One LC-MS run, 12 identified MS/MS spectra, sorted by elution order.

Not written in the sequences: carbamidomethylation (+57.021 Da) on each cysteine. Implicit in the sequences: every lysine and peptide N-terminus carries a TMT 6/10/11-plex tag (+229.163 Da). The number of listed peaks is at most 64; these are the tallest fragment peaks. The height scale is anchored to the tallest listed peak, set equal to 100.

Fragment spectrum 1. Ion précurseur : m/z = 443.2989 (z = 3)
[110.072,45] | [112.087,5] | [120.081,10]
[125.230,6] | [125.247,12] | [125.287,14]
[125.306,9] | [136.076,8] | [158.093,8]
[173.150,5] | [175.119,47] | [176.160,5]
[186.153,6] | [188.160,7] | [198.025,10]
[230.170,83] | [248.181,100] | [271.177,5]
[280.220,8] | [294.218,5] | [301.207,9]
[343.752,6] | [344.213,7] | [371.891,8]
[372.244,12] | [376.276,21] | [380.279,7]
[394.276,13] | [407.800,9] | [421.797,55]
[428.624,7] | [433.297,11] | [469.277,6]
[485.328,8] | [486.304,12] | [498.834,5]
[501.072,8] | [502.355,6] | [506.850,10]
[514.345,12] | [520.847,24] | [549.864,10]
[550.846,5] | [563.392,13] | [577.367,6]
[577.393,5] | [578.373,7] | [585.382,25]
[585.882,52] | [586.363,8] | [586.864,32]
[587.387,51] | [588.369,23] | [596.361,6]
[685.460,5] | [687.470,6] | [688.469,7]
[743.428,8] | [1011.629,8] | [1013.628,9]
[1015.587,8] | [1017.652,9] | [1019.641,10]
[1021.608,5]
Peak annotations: 175.119: y1, 486.304: y4, 514.345: y7++, 301.207: b1, 372.244: b2, 485.328: b3, 421.797: b4++, 520.847: b6++, 577.393: b7++, 158.093: y1-NH3, 271.177: y2-NH3, 469.277: y4-NH3, 112.087: Imm-R-NH3, 230.170: whole tag
Best hit: AALKPTLR
Conf.: confident, 99%
Other contenders: nothing close
Chemical formula: C55[13C]8H112N14[15N]2O14; Share of listed intensity explained: 30%; Species: Gadus morhua

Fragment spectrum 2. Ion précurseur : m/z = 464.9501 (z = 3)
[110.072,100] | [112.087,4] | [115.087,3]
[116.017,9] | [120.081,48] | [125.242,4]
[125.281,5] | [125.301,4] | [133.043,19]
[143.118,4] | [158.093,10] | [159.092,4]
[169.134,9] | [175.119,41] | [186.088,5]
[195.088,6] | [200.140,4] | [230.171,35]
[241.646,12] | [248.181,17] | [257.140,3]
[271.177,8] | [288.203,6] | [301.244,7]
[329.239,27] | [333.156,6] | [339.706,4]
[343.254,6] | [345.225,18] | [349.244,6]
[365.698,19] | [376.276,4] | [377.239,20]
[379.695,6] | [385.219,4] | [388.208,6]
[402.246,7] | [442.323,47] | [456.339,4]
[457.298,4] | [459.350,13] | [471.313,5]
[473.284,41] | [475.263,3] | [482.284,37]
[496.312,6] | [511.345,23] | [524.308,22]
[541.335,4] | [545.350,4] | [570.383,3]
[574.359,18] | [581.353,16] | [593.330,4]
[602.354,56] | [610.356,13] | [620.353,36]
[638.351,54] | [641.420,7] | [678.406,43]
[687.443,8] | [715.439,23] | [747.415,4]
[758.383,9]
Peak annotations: 175.119: y1, 288.203: y2, 345.225: y3, 482.284: y4, 241.646: y4++, 581.353: y5, 678.406: y6, 339.706: y6++, 329.239: b1, 442.323: b2, 602.354: b3, 715.439: b4, 158.093: y1-NH3, 271.177: y2-NH3, 301.244: a1, 574.359: a3, 687.443: a4, 195.088: internal HG, 110.072: Imm-H, 112.087: Imm-R-NH3, 133.043: Imm-C(cam), 230.171: whole tag
Best hit: VLCLPVHGLR
Conf.: confident, 99%
Other contenders: nothing close
Chemical formula: C60[13C]4H110N17[15N]O14S; Share of listed intensity explained: 54%; Species: Gadus morhua
Probable co-eluting peptide: FFNHFANLR [z=3] - 402.246: y3, 473.284: y4, 524.308: b2, 620.353: y5, 638.351: b3

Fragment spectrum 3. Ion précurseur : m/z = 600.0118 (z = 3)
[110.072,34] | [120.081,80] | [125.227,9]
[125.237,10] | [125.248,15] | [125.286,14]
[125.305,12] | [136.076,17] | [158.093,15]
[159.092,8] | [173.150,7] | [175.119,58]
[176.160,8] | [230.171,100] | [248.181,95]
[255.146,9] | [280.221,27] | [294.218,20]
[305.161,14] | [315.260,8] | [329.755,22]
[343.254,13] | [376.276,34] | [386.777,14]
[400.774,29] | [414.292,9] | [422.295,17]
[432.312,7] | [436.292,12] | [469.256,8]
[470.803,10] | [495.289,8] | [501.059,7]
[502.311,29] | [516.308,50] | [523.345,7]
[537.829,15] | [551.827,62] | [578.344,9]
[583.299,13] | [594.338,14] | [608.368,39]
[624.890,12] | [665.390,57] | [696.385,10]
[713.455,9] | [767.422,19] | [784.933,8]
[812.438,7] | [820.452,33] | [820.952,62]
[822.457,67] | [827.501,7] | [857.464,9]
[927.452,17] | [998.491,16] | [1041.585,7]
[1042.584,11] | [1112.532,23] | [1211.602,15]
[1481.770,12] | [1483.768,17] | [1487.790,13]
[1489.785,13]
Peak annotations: 175.119: y1, 469.256: y3, 583.299: y4, 696.385: y5, 767.422: y6, 927.452: y7, 998.491: y8, 1112.532: y9, 1211.602: y10, 294.218: b1++, 400.774: b3++, 436.292: b4++, 516.308: b5++, 551.827: b6++, 608.368: b7++, 665.390: b8++, 158.093: y1-NH3, 305.161: y2-NH3, 594.338: precursor-NH3+++, 120.081: Imm-F, 230.171: whole tag
Best hit: KVNACALNFFR
Conf.: confident, 99%
Other contenders: nothing close
Chemical formula: C76[13C]8H134N20[15N]2O19S; Share of listed intensity explained: 47%; Species: Gadus morhua

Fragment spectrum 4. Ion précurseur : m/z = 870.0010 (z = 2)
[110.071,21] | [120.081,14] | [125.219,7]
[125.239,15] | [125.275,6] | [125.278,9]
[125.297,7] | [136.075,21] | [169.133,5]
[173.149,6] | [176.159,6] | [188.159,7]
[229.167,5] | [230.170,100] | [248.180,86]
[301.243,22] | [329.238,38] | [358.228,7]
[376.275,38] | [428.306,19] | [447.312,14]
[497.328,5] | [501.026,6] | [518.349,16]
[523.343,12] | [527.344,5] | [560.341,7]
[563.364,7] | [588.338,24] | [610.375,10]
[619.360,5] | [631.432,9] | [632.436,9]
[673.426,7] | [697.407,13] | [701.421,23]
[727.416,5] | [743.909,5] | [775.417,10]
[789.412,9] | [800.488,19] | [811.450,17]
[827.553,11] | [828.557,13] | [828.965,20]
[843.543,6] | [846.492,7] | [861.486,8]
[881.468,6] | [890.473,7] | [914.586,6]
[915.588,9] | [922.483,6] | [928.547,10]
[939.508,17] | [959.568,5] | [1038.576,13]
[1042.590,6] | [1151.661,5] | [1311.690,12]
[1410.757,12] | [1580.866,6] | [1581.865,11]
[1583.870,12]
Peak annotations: 376.275: y1, 523.343: y2, 610.375: y3, 697.407: y4, 811.450: y5, 939.508: y6, 1038.576: y7, 1151.661: y8, 1311.690: y9, 1410.757: y10, 329.238: b1, 428.306: b2, 588.338: b3, 701.421: b4, 800.488: b5, 928.547: b6, 1042.590: b7, 922.483: y6-NH3, 301.243: a1, 560.341: a3, 673.426: a4, 861.486: precursor-NH3++, 120.081: Imm-F, 230.170: whole tag
Best hit: VVCLVQNSSFK
Conf.: confident, 99%
Other contenders: nothing close
Chemical formula: C72[13C]8H133N17[15N]2O21S; Share of listed intensity explained: 51%; Species: Gadus morhua

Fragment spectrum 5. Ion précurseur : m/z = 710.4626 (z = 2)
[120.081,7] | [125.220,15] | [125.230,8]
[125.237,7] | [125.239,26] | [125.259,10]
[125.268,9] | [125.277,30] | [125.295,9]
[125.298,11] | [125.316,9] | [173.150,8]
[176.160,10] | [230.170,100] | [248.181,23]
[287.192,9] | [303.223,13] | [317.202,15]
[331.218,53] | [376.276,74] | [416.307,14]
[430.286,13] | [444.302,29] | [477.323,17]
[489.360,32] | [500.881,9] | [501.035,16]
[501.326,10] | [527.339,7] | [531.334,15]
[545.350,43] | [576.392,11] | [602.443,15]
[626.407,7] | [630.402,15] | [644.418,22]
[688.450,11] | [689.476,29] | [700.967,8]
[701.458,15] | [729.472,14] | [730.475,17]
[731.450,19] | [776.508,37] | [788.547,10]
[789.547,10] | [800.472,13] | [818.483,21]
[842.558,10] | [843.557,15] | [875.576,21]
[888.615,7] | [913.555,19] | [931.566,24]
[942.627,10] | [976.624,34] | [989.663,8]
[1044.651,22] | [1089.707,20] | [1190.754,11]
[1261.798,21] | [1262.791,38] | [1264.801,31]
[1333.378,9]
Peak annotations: 376.276: y1, 489.360: y2, 602.443: y3, 689.476: y4, 776.508: y5, 875.576: y6, 976.624: y7, 1089.707: y8, 331.218: b1, 444.302: b2, 545.350: b3, 644.418: b4, 731.450: b5, 818.483: b6, 931.566: b7, 1044.651: b8, 527.339: b3-H2O, 626.407: b4-H2O, 800.472: b6-H2O, 913.555: b7-H2O, 303.223: a1, 416.307: a2, 701.458: precursor-H2O++, 230.170: whole tag
Best hit: TITVSSLIK
Conf.: confident, 99%
Other contenders: nothing close
Chemical formula: C59[13C]8H120N12[15N]2O18; Share of listed intensity explained: 56%; Species: Gadus morhua
Probable co-eluting peptide: SLTVVLVTK [z=2] - 430.286: b2, 477.323: y2, 531.334: b3, 576.392: y3, 630.402: b4, 729.472: b5, 788.547: y5, 842.558: b6

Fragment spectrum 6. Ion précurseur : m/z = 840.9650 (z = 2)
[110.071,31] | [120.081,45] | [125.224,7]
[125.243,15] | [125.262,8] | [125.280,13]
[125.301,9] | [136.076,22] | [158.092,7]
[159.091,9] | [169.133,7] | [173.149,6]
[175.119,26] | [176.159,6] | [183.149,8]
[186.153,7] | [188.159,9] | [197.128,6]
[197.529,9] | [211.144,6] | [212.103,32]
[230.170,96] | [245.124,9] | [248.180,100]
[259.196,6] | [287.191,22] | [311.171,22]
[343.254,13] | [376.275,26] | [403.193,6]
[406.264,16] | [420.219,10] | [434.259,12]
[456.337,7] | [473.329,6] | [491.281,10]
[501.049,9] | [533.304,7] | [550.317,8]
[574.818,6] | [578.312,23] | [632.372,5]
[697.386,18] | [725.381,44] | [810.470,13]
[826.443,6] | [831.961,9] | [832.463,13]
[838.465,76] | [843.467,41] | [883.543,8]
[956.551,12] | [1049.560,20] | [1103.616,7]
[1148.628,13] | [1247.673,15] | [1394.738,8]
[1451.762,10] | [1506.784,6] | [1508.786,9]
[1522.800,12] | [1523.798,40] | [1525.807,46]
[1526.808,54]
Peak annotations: 175.119: y1, 420.219: y4, 533.304: y5, 632.372: y6, 843.467: y8, 956.551: y9, 1103.616: y10, 1247.673: y12, 1394.738: y13, 287.191: b1, 434.259: b2, 491.281: b3, 578.312: b4, 725.381: b5, 838.465: b6, 1049.560: b8, 1148.628: b9, 158.092: y1-NH3, 245.124: y2-NH3, 403.193: y4-NH3, 826.443: y8-NH3, 259.196: a1, 406.264: a2, 550.317: a4, 697.386: a5, 810.470: a6, 831.961: precursor-H2O++, 311.171: internal PNV, 120.081: Imm-F, 230.170: whole tag, 832.463: precursor-H2O++ isotope
Best hit: GFGSFLPNVISASR
Conf.: confident, 99%
Other contenders: nothing close
Chemical formula: C74[13C]4H122N19[15N]O21; Share of listed intensity explained: 53%; Species: Gadus morhua

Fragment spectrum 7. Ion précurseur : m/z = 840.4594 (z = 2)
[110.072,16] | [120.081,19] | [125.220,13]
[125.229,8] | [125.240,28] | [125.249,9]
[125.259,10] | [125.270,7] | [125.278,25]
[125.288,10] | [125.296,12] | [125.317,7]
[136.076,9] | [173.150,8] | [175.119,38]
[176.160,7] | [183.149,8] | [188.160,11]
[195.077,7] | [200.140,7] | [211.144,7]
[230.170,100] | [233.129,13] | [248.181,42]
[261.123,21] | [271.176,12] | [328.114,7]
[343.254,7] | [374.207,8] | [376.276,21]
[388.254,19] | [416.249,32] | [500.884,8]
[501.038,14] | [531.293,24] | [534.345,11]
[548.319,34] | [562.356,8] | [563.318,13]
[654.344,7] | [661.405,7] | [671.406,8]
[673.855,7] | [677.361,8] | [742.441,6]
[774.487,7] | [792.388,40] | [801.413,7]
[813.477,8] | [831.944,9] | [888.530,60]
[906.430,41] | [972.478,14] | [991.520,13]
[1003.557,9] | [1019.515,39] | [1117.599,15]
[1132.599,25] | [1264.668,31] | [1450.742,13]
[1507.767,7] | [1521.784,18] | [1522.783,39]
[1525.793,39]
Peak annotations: 175.119: y1, 548.319: y4, 661.405: y5, 774.487: y6, 888.530: y7, 1003.557: y8, 1117.599: y9, 1264.668: y10, 416.249: b1, 563.318: b2, 677.361: b3, 792.388: b4, 906.430: b5, 1019.515: b6, 1132.599: b7, 271.176: y2-NH3, 531.293: y4-NH3, 388.254: a1, 991.520: a6, 831.944: precursor-NH3++, 183.149: internal LP-CO, 211.144: internal LP, 233.129: internal PY-CO, 261.123: internal PY, 374.207: internal LPY, 120.081: Imm-F, 136.076: Imm-Y, 230.170: whole tag
Best hit: WFNDNLLPYIR
Conf.: confident, 99%
Other contenders: nothing close
Chemical formula: C78[13C]4H119N18[15N]O19; Share of listed intensity explained: 58%; Species: Gadus morhua

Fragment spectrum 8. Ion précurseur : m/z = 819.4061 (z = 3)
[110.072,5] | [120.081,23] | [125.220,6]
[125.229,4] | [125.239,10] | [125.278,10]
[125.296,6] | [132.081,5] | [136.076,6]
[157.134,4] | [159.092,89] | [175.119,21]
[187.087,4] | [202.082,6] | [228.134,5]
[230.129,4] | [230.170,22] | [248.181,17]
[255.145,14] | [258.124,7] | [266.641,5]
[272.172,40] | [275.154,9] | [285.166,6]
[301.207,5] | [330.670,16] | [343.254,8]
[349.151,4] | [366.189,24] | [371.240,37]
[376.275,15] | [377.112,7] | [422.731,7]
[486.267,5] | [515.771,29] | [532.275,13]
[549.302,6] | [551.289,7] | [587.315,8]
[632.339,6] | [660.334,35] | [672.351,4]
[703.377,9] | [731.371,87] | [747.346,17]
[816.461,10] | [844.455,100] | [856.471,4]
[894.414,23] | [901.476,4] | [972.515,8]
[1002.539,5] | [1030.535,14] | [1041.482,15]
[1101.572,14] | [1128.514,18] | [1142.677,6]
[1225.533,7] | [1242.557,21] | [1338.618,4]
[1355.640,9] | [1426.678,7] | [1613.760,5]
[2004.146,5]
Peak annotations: 175.119: y1, 272.172: y2, 371.240: y3, 486.267: y4, 587.315: y5, 747.346: y6, 894.414: y7, 1041.482: y8, 1128.514: y9, 1242.557: y10, 1355.640: y11, 1426.678: y12, 301.207: b1, 532.275: b3, 660.334: b4, 731.371: b5, 844.455: b6, 1030.535: b7, 1101.572: b8, 255.145: y2-NH3, 1225.533: y10-NH3, 1338.618: y11-NH3, 632.339: a4, 703.377: a5, 816.461: a6, 1002.539: a7, 202.082: internal NS, 228.134: internal LN, 230.129: internal WA-CO, 258.124: internal WA, 349.151: internal NSF, 377.112: internal CTD, 120.081: Imm-F, 159.092: Imm-W, 230.170: whole tag
Best hit: AACQALWALNSFFCTDVPR
Conf.: confident, 99%
Other contenders: nothing close
Chemical formula: C107[13C]4H167N28[15N]O30S2; Share of listed intensity explained: 74%; Species: Gadus morhua

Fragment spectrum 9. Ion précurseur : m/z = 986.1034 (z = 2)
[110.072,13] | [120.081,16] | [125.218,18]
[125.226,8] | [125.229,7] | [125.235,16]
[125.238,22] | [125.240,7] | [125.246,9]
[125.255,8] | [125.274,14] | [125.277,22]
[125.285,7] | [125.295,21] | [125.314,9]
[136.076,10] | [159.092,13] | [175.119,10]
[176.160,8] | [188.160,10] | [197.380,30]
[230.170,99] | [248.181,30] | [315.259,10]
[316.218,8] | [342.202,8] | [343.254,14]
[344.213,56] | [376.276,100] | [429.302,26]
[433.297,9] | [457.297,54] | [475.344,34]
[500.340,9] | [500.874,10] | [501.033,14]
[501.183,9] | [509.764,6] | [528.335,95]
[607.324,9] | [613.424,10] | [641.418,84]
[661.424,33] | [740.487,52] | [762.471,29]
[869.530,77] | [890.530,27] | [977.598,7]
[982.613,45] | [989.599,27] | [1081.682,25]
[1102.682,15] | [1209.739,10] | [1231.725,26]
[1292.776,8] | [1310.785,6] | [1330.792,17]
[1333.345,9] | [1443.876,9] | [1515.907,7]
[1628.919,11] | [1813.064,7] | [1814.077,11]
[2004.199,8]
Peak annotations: 376.276: y1, 475.344: y2, 661.424: y3, 762.471: y4, 890.530: y5, 989.599: y6, 1102.682: y7, 1231.725: y8, 1330.792: y9, 1443.876: y10, 344.213: b1, 457.297: b2, 528.335: b3, 641.418: b4, 740.487: b5, 869.530: b6, 982.613: b7, 1081.682: b8, 1209.739: b9, 1310.785: b10, 1292.776: b10-H2O, 316.218: a1, 429.302: a2, 500.340: a3, 613.424: a4, 977.598: precursor-NH3++, 342.202: internal LVE, 159.092: Imm-W, 230.170: whole tag
Best hit: NLALVEIVQTWVK
Conf.: confident, 99%
Other contenders: nothing close
Chemical formula: C87[13C]8H157N19[15N]2O23; Share of listed intensity explained: 70%; Species: Gadus morhua

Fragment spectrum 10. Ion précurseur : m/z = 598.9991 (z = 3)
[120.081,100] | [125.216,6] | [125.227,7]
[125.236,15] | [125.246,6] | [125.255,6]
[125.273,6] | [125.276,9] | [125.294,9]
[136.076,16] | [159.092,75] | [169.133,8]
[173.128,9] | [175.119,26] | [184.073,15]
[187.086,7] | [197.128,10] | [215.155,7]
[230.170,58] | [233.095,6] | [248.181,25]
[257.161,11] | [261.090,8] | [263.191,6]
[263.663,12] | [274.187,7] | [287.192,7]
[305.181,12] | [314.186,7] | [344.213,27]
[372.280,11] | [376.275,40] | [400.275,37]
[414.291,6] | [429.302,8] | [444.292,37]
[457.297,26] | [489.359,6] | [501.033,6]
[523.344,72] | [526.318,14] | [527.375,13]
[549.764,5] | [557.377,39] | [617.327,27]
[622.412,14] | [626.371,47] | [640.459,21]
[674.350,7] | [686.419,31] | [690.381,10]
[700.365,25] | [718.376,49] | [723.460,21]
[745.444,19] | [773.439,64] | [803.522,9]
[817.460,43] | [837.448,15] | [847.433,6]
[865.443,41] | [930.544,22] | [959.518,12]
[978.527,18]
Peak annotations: 175.119: y1, 274.187: y2, 444.292: y4, 557.377: y5, 686.419: y6, 817.460: y7, 930.544: y8, 344.213: b1, 457.297: b2, 617.327: b3, 718.376: b4, 865.443: b5, 978.527: b6, 257.161: y2-NH3, 700.365: b4-H2O, 847.433: b5-H2O, 429.302: a2, 690.381: a4, 837.448: a5, 233.095: internal ME-CO, 261.090: internal ME, 120.081: Imm-F, 230.170: whole tag
Best hit: NICTFLMEIGIVR
Conf.: confident, 99%
Other contenders: nothing close
Chemical formula: C77[13C]4H136N19[15N]O21S2; Share of listed intensity explained: 48%; Species: Gadus morhua
Probable co-eluting peptide: GIPEFWLTVFK [z=3] - 376.275: y1, 400.275: b2, 523.344: y2, 622.412: y3, 626.371: b4, 723.460: y4, 773.439: b5, 959.518: b6

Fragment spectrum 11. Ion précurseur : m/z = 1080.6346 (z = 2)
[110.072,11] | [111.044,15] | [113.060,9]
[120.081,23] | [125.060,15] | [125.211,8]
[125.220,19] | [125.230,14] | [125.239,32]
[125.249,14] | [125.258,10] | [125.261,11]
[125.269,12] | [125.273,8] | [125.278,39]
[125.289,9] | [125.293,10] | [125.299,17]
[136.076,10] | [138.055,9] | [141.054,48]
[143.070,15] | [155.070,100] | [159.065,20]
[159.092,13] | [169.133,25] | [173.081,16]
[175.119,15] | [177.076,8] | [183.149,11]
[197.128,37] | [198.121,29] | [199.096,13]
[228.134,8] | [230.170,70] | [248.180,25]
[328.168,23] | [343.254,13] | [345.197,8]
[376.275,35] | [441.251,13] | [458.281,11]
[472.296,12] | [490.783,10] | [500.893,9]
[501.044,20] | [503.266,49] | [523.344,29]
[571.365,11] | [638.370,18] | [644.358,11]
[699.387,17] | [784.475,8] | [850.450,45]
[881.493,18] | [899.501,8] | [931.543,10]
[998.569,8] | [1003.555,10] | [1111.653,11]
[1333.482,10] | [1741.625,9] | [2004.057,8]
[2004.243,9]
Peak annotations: 175.119: y1, 1003.555: y9, 343.254: b1, 472.296: b2, 571.365: b3, 784.475: b5, 931.543: b6, 120.081: Imm-F, 230.170: whole tag
Best hit: IEVVNFLIPSAVFDIVR
Conf.: probable, 90%
Other contenders: nothing close
Chemical formula: C100[13C]4H167N22[15N]O26; Share of listed intensity explained: 15%

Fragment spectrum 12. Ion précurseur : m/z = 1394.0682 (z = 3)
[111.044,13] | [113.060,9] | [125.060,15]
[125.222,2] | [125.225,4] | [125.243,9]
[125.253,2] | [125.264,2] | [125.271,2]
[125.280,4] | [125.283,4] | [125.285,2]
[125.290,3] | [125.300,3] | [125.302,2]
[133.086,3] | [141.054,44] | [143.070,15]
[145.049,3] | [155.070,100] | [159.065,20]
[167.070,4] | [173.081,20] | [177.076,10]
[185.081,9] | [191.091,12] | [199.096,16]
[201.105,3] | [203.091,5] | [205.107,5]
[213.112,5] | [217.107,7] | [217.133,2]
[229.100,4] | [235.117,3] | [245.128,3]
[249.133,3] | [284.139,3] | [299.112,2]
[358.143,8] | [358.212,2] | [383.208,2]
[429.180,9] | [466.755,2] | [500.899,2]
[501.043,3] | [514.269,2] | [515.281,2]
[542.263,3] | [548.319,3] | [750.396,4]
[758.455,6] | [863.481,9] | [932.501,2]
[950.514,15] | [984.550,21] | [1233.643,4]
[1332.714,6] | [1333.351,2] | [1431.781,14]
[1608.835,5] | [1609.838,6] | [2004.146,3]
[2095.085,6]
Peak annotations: 548.319: y4, 758.455: y6, 984.550: y8, 1608.835: y14, 2095.085: y18, 750.396: b5, 863.481: b6, 950.514: b7, 1233.643: b9, 1332.714: b10, 1431.781: b11, 932.501: b7-H2O, 1609.838: y14 isotope
Best hit: NFGTTISPWVVPMEALLPFIEPNAVQDPEPLPYLR
Conf.: probable, 90%
Other contenders: nothing close
Chemical formula: C194[13C]4H300N43[15N]O53S; Share of listed intensity explained: 19%; Species: Gadus morhua

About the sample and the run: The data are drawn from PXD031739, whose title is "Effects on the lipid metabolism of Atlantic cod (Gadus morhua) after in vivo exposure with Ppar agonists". The sample under study is from Gadus morhua. The sample: material: liver. Protease used: trypsin. The peptide ions were fragmented by HCD; the mass spectrometer was Q Exactive.